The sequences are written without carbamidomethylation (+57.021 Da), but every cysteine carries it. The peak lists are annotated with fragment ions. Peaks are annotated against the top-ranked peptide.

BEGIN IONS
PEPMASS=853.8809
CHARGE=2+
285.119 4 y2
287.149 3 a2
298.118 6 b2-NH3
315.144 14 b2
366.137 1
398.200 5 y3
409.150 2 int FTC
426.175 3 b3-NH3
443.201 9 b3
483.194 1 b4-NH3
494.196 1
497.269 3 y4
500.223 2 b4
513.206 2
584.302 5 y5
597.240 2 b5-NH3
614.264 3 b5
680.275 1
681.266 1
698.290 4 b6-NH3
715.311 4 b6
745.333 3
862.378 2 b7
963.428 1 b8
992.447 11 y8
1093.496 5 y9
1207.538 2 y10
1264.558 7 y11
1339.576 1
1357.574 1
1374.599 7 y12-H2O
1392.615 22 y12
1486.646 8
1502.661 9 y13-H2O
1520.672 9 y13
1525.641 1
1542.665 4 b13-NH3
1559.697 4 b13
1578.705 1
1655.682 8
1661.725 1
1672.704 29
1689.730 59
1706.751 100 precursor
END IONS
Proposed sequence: WQQGNTFTCSVLHE (99%)
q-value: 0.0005; Precursor neutral mass: 1705.747 Da; Termini: one end was not made by the enzyme; Order taken from the database: none

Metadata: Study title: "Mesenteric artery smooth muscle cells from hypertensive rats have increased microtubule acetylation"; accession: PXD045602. The biological material was derived from Rattus norvegicus. For digestion, trypsin was used. MS used: timsTOF Pro. Multiply charged fragments may be listed at their singly charged m/z, since the data were charge-deconvoluted.